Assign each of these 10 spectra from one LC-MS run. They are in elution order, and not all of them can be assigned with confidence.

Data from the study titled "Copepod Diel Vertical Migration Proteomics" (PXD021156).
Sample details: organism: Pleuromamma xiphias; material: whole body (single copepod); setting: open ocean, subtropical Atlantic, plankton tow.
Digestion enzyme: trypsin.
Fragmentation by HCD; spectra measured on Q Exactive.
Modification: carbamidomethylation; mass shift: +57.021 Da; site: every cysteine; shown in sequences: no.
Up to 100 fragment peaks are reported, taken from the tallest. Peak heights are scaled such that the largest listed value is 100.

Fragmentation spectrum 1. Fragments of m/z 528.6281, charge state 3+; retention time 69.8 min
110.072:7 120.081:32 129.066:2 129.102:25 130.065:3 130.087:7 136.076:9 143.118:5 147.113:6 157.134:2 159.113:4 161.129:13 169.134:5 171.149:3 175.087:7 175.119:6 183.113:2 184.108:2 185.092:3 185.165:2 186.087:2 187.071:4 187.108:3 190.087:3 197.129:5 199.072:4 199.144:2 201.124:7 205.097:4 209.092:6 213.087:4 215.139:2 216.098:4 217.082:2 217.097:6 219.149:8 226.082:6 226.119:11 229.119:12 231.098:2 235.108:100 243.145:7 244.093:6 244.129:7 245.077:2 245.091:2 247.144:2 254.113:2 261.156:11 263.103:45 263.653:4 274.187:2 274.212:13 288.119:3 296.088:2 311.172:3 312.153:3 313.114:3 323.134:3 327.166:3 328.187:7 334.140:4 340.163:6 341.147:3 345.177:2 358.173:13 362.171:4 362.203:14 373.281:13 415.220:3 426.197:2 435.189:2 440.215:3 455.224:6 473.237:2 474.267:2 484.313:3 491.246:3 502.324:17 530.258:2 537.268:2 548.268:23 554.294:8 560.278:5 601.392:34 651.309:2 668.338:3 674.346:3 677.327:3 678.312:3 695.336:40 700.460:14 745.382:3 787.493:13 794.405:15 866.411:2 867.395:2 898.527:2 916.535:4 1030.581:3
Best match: none found

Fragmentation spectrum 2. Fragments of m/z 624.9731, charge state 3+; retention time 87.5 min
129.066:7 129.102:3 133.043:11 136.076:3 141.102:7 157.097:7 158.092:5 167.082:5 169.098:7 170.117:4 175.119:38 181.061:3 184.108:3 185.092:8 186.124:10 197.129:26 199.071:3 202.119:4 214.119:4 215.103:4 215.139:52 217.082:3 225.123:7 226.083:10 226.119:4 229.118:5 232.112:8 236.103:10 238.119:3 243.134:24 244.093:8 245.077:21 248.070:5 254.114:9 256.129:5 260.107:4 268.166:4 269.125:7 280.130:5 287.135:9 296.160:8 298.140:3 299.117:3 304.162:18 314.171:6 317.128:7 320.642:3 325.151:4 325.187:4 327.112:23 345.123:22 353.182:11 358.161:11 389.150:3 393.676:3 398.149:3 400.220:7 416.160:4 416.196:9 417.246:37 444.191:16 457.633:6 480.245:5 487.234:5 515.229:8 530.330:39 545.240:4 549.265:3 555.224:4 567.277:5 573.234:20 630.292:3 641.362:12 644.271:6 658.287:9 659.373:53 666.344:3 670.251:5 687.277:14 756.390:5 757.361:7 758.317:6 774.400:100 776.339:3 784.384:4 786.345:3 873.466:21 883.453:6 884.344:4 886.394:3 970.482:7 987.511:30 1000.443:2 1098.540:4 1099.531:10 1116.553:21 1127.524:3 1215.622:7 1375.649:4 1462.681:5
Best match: no peptide assigned

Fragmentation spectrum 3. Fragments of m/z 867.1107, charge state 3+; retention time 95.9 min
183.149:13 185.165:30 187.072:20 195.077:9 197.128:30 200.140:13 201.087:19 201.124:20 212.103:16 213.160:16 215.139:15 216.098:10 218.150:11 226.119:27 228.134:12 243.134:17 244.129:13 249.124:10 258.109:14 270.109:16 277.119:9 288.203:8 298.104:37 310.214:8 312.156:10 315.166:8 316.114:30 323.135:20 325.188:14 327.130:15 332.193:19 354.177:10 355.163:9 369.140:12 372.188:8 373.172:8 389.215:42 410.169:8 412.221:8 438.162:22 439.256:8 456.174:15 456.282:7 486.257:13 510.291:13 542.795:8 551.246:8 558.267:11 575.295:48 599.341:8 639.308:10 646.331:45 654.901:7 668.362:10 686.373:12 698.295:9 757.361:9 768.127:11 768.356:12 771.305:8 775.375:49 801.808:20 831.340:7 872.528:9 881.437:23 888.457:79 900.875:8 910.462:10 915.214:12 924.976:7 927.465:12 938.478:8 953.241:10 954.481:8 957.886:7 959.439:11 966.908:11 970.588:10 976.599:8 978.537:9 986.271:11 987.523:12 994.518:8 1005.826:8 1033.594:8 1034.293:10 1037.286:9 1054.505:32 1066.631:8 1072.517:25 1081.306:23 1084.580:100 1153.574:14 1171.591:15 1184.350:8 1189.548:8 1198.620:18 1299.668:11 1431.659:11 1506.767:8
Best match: EGEVGLEDKIVQ(deam)TNPVLEAWGNAK selected as M+2
Reliability: about even, 55%
Competing matches: EGEVGLEDKIVQTNPVLEAWGNAK selected as M+3 (less likely, 30%)
Deamidation and a 13C precursor both add about 1 Da.
Peak assignments for the leading candidate: {"187.07": "b(2)+", "200.14": "y(2)-H2O+", "201.12": "y(2)-NH3+", "218.15": "y(2)+", "298.10": "b(3)-H2O+", "310.21": "int(PVL)", "315.17": "y(3)-NH3+", "316.11": "b(3)+", "332.19": "y(3)+", "355.16": "int(EDK-H2O)", "372.19": "y(4)-NH3+", "373.17": "int(EDK)", "389.22": "y(4)+", "412.22": "int(TNPV)", "439.26": "int(PVLE)", "456.28": "int(DKIV)", "486.26": "int(LEDK)", "510.29": "int(PVLEA)", "542.80": "y(10)++", "558.27": "y(5)-NH3+", "575.30": "y(5)+", "646.33": "y(6)+", "775.38": "y(7)+", "888.46": "y(8)+", "987.52": "y(9)+", "1084.58": "y(10)+", "1198.62": "y(11)+", "1299.67": "y(12)+"}

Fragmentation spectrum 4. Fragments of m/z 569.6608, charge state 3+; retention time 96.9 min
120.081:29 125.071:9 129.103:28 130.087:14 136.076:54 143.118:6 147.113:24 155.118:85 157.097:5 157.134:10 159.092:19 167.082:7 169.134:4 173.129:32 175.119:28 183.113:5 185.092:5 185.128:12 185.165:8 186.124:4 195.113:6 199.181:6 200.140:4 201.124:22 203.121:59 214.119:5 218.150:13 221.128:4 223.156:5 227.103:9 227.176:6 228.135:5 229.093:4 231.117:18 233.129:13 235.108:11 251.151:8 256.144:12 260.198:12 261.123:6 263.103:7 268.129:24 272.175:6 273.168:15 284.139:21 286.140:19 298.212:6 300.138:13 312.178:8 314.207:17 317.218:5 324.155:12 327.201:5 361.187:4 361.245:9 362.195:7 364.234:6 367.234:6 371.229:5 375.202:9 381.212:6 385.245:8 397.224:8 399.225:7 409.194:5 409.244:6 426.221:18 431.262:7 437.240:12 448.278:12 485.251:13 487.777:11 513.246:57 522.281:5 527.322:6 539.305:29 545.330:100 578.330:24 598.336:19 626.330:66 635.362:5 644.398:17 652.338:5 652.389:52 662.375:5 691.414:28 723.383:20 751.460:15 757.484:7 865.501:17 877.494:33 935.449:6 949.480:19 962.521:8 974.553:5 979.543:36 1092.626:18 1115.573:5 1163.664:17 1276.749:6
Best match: DFLHLPPEIVPSTLK selected as M+1
Reliability: highly likely, 90%
Peak assignments: {"120.08": "imm(F)", "129.10": "y(1)-H2O+", "130.09": "y(1)-NH3+", "147.11": "y(1)+", "235.11": "a(2)+", "260.20": "y(2)+", "263.10": "b(2)+", "268.13": "int(PST-H2O)", "273.17": "y(5)++", "286.14": "int(PST)", "324.16": "int(PPE)", "361.25": "y(3)+", "362.20": "b(6)++", "364.23": "int(LHL)", "399.23": "int(PSTL)", "437.24": "int(LPPE)", "448.28": "y(4)+", "485.25": "a(4)+", "513.25": "b(4)+", "527.32": "y(5)-H2O+", "545.33": "y(5)+", "598.34": "a(5)+", "626.33": "b(5)+", "644.40": "y(6)+", "723.38": "b(6)+", "757.48": "y(7)+", "949.48": "b(8)+"}

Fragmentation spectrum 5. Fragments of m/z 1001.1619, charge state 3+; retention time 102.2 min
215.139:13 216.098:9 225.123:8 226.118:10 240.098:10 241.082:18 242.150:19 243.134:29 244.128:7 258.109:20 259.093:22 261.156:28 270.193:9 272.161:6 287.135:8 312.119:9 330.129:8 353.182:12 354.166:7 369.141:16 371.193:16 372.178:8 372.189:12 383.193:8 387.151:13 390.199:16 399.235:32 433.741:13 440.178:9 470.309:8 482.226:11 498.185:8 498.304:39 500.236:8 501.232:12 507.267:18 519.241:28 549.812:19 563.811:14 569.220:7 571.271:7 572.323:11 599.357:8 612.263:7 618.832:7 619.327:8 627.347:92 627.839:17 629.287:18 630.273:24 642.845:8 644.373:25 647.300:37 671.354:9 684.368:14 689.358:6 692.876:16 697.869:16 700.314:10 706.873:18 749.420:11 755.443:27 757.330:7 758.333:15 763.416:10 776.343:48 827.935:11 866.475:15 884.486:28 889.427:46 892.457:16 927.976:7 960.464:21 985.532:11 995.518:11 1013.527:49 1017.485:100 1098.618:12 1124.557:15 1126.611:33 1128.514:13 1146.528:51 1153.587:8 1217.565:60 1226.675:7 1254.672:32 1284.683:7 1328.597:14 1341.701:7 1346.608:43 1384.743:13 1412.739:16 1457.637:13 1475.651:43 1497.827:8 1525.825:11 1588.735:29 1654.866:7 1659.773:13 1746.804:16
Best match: RLEVEKEELQAALEEAEAALEQEENK selected as M+3
Reliability: highly likely, 90%
Peak assignments: {"215.14": "int(LE-CO)", "225.12": "int(LE-H2O)", "240.10": "int(EQ-H2O)", "241.08": "int(EE-H2O)", "242.15": "int(LQ)", "243.13": "int(LE)", "244.13": "y(2)-NH3+", "258.11": "int(EQ)", "259.09": "int(EE)", "261.16": "y(2)+", "270.19": "b(2)+", "312.12": "int(EEA-H2O)", "330.13": "int(EEA)", "353.18": "int(ELQ-H2O)", "354.17": "int(EEL-H2O)", "369.14": "int(EQE-H2O)", "371.19": "int(ELQ)", "372.18": "int(EEL)", "372.19": "y(3)-H2O+", "387.15": "int(EQE)", "390.20": "y(3)+", "399.24": "b(3)+", "433.74": "b(7)-H2O++", "470.31": "a(4)+", "498.30": "b(4)+", "500.24": "int(EELQ)", "501.23": "y(4)-H2O+", "507.27": "b(8)++", "519.24": "y(4)+", "563.81": "b(9)++", "618.83": "b(10)-H2O++", "619.33": "b(10)-NH3++", "627.35": "b(5)+", "627.84": "b(10)++", "629.29": "y(5)-H2O+", "630.27": "y(5)-NH3+", "647.30": "y(5)+", "755.44": "b(6)+", "758.33": "y(6)-H2O+", "776.34": "y(6)+", "866.48": "b(7)-H2O+", "884.49": "b(7)+", "889.43": "y(7)+", "960.46": "y(8)+", "985.53": "a(8)+", "995.52": "b(8)-H2O+", "1013.53": "b(8)+", "1098.62": "a(9)+", "1126.61": "b(9)+", "1226.68": "a(10)+", "1254.67": "b(10)+"}

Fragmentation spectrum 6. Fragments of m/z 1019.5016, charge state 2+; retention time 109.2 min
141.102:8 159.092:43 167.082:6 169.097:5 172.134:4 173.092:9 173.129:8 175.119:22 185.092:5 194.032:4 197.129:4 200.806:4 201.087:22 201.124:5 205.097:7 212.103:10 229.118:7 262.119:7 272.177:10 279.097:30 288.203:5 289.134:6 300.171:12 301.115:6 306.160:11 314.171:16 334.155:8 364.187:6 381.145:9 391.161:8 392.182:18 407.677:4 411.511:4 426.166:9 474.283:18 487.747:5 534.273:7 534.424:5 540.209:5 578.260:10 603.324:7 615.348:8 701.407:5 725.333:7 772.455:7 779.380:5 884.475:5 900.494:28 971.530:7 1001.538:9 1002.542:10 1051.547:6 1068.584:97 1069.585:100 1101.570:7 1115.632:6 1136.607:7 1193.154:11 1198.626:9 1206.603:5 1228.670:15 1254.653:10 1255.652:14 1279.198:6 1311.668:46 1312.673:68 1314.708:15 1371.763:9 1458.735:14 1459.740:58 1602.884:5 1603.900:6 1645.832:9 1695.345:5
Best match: YDLWFGGEPAPTVEWLR selected as M+2
Reliability: almost certain, 99%
Peak assignments: {"159.09": "imm(W)", "175.12": "y(1)+", "262.12": "int(FGG)", "279.10": "b(2)+", "288.20": "y(2)+", "364.19": "a(3)+", "391.16": "int(FGGE)", "392.18": "b(3)+", "474.28": "y(3)+", "578.26": "b(4)+", "603.32": "y(4)+", "725.33": "b(5)+", "900.49": "y(7)+", "971.53": "y(8)+", "1068.58": "y(9)+", "1069.59": "y(9)+ isotope", "1254.65": "y(11)+", "1255.65": "y(11)+ isotope", "1311.67": "y(12)+", "1312.67": "y(12)+ isotope", "1458.74": "y(13)+", "1459.74": "y(13)+ isotope"}

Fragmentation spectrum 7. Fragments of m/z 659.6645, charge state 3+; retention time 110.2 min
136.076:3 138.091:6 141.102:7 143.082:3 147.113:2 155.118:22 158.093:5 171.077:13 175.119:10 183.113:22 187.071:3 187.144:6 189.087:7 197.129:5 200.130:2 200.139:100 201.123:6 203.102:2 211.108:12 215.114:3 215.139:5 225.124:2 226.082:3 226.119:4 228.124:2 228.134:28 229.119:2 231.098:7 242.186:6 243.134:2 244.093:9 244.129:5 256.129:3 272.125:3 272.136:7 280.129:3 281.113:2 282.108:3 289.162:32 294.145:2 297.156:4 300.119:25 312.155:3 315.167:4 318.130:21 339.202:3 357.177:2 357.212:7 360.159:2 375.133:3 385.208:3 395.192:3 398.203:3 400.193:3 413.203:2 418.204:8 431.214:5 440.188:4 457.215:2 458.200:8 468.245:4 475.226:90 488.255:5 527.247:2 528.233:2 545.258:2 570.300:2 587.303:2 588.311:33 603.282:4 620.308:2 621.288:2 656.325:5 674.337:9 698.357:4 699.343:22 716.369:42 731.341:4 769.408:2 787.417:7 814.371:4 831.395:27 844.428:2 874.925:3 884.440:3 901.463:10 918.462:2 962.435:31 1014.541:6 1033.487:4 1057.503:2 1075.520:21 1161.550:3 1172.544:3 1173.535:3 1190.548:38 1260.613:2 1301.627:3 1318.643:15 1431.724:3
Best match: NLADEIKDLMDQLGEGGR selected as M+3
Reliability: about even, 50%
Competing matches: NLADEIKDLMDQIGEGGR selected as M+3 (about even, 45%)
The I/L forms fit the peaks equally well.
Peak assignments for the leading candidate: {"158.09": "y(1)-NH3+", "175.12": "y(1)+", "187.07": "int(AD)", "200.14": "a(2)+", "201.12": "int(DL-CO)", "211.11": "b(2)-NH3+", "215.11": "y(2)-NH3+", "215.14": "int(EI-CO)", "225.12": "int(EI-H2O)", "228.13": "b(2)+", "229.12": "int(DL)", "242.19": "int(IK)", "243.13": "int(EI)", "244.09": "int(DQ)", "244.13": "int(KD)", "272.14": "y(3)-NH3+", "289.16": "y(3)+", "357.18": "int(DQL)", "357.21": "int(IKD)", "360.16": "int(DLM)", "375.13": "int(MDQ)", "400.19": "y(4)-H2O+", "418.20": "y(4)+", "457.22": "y(5)-H2O+", "458.20": "y(5)-NH3+", "475.23": "y(5)+", "488.26": "int(KDLM)", "570.30": "y(6)-H2O+", "588.31": "y(6)+", "621.29": "b(11)-NH3++", "656.33": "b(6)+", "698.36": "y(7)-H2O+", "699.34": "y(7)-NH3+", "716.37": "y(7)+", "814.37": "y(8)-NH3+", "831.40": "y(8)+", "962.44": "y(9)+", "1057.50": "y(10)-H2O+", "1075.52": "y(10)+", "1172.54": "y(11)-H2O+", "1190.55": "y(11)+", "1301.63": "y(12)-NH3+", "1318.64": "y(12)+", "1431.72": "y(13)+"}

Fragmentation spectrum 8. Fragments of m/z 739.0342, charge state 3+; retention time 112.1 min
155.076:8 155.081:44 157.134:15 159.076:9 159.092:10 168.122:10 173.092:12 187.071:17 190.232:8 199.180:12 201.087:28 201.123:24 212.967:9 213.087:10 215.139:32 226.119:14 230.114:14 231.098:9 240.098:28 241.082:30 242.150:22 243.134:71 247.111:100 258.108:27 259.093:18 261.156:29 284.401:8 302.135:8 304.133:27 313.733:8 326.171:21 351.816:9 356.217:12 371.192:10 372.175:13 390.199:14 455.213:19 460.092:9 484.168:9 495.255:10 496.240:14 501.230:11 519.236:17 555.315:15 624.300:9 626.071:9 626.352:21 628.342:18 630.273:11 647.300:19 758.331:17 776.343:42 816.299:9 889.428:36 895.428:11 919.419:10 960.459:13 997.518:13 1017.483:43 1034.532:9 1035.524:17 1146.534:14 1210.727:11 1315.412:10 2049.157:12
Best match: IELQAALEEAEGALEQEENK selected as M+1
Reliability: highly likely, 85%
Competing matches: LELQAALEEAEGALEQEENK selected as M+1 (less likely, 10%)
The I/L forms fit the peaks equally well.
Peak assignments for the leading candidate: {"215.14": "a(2)+", "240.10": "int(AEG-H2O)", "242.15": "int(GAL)", "243.13": "b(2)+", "258.11": "int(AEG)", "261.16": "y(2)+", "356.22": "b(3)+", "371.19": "int(ELQ)", "372.18": "int(LEE)", "390.20": "y(3)+", "501.23": "y(4)-H2O+", "519.24": "y(4)+", "555.32": "b(5)+", "626.35": "b(6)+", "630.27": "y(5)-NH3+", "647.30": "y(5)+", "758.33": "y(6)-H2O+", "776.34": "y(6)+", "889.43": "y(7)+", "960.46": "y(8)+", "997.52": "b(9)+", "1017.48": "y(9)+", "1146.53": "y(10)+"}

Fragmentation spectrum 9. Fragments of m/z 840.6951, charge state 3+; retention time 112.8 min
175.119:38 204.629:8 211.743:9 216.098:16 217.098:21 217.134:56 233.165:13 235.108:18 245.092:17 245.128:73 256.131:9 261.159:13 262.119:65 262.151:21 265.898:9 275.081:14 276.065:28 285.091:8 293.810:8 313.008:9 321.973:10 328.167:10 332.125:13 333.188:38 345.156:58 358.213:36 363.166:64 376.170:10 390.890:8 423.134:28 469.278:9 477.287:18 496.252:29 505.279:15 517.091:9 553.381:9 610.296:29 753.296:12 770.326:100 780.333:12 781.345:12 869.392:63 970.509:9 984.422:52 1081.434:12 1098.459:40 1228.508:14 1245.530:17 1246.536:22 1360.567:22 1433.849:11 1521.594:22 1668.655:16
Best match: FNTMPFLFCDFNDVCNYASR selected as M+2
Reliability: almost certain, 99%
Peak assignments: {"175.12": "y(1)+", "216.10": "int(NT)", "217.13": "int(PF-CO)", "233.17": "int(FL-CO)", "235.11": "int(YA)", "245.09": "b(2)-NH3+", "245.13": "int(PF)", "261.16": "int(FL)", "262.12": "b(2)+", "262.15": "y(2)+", "275.08": "int(CN)", "276.07": "int(CD)", "333.19": "y(3)+", "345.16": "b(3)-H2O+", "358.21": "int(PFL)", "363.17": "b(3)+", "376.17": "int(MPF)", "423.13": "int(FCD)", "496.25": "y(4)+", "505.28": "int(PFLF)", "610.30": "y(5)+", "753.30": "y(6)-NH3+", "770.33": "y(6)+", "869.39": "y(7)+", "984.42": "y(8)+", "1081.43": "y(9)-NH3+", "1098.46": "y(9)+", "1228.51": "y(10)-NH3+", "1245.53": "y(10)+", "1246.54": "y(10)+ isotope", "1360.57": "y(11)+"}

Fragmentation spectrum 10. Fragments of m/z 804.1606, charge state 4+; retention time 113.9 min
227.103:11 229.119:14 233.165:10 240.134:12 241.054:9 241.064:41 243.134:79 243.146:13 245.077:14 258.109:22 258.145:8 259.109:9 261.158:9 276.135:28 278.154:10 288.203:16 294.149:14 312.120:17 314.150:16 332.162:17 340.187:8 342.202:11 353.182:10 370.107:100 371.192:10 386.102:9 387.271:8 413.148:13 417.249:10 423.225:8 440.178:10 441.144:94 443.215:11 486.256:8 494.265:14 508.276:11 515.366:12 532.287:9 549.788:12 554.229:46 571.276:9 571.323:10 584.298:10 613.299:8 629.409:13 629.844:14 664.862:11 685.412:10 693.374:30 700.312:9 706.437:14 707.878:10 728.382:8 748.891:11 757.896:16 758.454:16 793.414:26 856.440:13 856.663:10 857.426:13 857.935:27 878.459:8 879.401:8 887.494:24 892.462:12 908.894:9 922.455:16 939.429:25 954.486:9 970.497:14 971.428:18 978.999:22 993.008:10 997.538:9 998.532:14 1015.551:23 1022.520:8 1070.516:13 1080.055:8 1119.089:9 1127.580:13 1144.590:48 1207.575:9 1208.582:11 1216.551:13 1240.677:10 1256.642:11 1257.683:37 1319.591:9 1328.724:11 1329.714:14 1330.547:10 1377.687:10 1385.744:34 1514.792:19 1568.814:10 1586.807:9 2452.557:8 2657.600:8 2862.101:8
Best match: LEVEKEELQAALEEAEAALEQEENKVLR selected as M+3
Reliability: more likely than not, 75%
Competing matches: LEVEKEELQ(deam)AALEEAEAALEQEENKVLR selected as M+2 (less likely, 15%)
Deamidation and a 13C precursor both add about 1 Da.
Peak assignments for the leading candidate: {"243.13": "b(2)+", "288.20": "y(2)+", "342.20": "b(3)+", "353.18": "int(ELQ-H2O)", "371.19": "int(ELQ)", "387.27": "y(3)+", "443.22": "int(ALEE)", "486.26": "int(EVEK)", "508.28": "y(8)++", "515.37": "y(4)+", "549.79": "b(9)++", "629.41": "y(5)+", "664.86": "y(11)++", "728.38": "b(6)+", "758.45": "y(6)+", "857.43": "b(7)+", "887.49": "y(7)+", "970.50": "b(8)+", "997.54": "y(8)-H2O+", "998.53": "y(8)-NH3+", "1015.55": "y(8)+", "1127.58": "y(9)-NH3+", "1144.59": "y(9)+", "1257.68": "y(10)+", "1328.72": "y(11)+"}